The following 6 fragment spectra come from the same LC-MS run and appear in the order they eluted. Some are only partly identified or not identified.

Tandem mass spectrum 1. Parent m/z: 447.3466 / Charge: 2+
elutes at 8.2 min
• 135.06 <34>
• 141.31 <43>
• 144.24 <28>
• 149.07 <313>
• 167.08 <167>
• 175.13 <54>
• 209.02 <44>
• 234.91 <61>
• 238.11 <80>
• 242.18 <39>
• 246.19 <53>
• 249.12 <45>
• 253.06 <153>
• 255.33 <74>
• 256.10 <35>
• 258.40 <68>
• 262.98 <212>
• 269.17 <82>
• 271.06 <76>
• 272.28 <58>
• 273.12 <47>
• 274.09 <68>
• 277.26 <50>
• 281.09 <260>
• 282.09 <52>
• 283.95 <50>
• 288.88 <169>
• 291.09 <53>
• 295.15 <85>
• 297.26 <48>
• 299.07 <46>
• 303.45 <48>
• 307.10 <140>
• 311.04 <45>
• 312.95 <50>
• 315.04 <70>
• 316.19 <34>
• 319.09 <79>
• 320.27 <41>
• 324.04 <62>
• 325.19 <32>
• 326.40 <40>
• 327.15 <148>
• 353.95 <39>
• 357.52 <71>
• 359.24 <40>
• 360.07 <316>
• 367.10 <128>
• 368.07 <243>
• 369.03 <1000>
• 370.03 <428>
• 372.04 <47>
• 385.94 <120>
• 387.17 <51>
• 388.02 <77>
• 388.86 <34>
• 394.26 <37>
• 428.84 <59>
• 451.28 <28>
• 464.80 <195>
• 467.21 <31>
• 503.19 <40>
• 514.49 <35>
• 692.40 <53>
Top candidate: unassigned
Observed mass: 892.679 Da

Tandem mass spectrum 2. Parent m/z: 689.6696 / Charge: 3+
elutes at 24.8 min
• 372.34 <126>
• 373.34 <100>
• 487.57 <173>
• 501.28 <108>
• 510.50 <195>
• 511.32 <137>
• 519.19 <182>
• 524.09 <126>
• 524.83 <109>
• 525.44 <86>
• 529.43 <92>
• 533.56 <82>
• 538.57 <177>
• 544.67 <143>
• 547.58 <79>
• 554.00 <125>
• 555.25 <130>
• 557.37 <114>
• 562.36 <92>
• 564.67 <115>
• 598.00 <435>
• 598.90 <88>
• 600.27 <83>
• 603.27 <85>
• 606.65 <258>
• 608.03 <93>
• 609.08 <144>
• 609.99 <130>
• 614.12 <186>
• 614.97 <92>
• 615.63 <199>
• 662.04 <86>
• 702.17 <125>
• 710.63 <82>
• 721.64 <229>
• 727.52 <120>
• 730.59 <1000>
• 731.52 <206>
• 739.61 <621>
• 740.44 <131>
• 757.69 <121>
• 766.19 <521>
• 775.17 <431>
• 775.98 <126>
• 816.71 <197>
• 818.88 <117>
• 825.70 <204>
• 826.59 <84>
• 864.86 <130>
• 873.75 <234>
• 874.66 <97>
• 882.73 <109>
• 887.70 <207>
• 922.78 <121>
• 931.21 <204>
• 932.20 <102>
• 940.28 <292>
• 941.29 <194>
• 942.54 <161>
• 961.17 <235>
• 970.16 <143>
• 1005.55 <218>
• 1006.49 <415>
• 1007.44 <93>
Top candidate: unidentified
Observed mass: 2065.987 Da

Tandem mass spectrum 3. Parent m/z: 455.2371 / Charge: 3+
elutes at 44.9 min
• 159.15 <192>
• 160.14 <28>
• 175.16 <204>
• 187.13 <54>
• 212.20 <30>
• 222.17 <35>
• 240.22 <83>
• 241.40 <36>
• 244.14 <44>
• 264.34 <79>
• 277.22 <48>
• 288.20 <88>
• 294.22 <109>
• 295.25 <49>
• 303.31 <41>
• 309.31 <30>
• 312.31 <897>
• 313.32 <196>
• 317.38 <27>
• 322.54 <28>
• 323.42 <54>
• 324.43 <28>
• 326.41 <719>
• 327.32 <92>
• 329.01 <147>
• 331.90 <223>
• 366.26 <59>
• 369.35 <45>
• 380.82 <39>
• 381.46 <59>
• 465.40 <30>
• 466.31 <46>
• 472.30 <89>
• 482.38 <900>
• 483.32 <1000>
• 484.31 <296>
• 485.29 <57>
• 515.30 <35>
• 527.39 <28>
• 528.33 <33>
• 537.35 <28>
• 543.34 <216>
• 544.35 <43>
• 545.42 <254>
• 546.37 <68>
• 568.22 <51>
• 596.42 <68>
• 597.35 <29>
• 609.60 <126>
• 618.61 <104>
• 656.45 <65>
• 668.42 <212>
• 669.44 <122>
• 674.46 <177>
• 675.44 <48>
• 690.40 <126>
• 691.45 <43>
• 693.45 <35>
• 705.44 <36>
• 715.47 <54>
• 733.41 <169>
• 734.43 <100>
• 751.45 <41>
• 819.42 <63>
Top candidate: unknown
Observed mass: 1362.689 Da

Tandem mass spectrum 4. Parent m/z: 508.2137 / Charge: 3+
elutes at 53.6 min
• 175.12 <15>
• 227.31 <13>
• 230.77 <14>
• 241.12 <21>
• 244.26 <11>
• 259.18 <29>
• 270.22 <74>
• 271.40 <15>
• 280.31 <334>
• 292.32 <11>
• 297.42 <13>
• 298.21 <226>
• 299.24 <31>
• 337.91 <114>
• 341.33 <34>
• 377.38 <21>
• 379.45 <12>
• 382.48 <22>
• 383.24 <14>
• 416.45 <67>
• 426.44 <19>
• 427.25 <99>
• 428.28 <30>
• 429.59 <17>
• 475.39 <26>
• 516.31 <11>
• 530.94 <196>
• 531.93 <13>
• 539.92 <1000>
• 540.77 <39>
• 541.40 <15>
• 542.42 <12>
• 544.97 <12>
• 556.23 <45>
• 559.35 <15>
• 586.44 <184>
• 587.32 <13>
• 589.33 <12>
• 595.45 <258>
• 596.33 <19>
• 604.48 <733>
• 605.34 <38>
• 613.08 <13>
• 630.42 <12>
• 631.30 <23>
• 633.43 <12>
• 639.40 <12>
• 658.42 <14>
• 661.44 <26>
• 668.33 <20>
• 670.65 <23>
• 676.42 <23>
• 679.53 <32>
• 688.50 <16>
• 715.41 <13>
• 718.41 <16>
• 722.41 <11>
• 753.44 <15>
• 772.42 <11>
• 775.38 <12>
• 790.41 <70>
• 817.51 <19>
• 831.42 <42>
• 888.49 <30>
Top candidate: EWEEC[+57.0215]DDVRER
Reliability: 0.95
Observed mass: 1521.619 Da
Explained peaks:
y4^2 280.31
b2-H2O 298.21
y5^2 337.91
b3-H2O 427.25
b3-H2O M+1 428.28
y7^2 475.39
y8-H2O^2 530.94
y8^2 539.92
b4-H2O 556.23
y9-H2O^2 595.45
y9^2 604.48

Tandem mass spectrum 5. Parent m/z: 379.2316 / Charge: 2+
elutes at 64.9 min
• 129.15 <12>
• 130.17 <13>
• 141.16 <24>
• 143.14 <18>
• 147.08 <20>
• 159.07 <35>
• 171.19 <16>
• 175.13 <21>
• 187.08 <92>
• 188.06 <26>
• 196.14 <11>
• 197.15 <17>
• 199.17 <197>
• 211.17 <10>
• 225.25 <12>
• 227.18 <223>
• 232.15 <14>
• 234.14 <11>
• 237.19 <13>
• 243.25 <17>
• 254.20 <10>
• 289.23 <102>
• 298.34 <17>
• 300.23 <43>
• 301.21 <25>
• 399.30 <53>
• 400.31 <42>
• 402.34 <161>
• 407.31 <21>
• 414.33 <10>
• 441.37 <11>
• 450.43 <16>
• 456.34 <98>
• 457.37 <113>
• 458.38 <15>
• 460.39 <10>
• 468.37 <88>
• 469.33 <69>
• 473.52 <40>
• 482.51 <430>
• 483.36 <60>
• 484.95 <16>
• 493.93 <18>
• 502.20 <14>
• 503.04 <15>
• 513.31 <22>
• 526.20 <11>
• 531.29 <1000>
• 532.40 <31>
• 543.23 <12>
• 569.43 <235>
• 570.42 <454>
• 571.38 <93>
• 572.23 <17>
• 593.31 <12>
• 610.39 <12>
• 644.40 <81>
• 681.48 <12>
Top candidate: ILELGGR
Reliability: 0.95
Protein's organism: Bdellovibrio bacteriovorus
Observed mass: 756.449 Da
Explained peaks:
y1 175.13
a2 199.17
b2 227.18
y3 289.23
y4 402.34
b4 469.33
y5-H2O 513.31
y5 531.29
y5 M+1 532.40
y6 644.40

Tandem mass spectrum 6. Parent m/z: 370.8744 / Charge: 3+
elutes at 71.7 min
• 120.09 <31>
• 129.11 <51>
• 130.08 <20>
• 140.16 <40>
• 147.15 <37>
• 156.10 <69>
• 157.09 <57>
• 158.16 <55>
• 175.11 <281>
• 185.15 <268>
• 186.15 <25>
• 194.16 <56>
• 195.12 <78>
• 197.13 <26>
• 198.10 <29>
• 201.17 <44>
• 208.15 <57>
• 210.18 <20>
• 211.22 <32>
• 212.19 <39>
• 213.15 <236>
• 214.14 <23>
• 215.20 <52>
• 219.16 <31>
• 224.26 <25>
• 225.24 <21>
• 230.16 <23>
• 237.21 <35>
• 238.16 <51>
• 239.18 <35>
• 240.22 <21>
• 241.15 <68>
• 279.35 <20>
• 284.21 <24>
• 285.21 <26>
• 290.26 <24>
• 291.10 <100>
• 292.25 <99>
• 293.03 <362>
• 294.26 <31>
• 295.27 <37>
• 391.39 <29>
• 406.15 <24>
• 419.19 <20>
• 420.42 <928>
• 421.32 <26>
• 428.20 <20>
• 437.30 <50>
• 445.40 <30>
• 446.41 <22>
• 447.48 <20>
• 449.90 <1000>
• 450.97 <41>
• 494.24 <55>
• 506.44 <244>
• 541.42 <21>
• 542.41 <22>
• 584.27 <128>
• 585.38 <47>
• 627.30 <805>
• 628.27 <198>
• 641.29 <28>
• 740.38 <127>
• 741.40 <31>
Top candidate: VLGFHAVDPR
Reliability: 0.30
Close rivals: anything else 0.70
Observed mass: 1109.601 Da
Explained peaks:
immonium F 120.09
y1 175.11
a2 185.15
b2 213.15
b8^2 420.42
y8^2 449.90
y9^2 506.44

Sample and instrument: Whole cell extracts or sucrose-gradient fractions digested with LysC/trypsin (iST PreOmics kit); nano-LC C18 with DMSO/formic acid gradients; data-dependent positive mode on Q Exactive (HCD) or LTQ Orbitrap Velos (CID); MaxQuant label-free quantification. The digestion used trypsin. Fragmentation = CID. Low-resolution MS/MS; allow 0.5 m/z on fragment masses.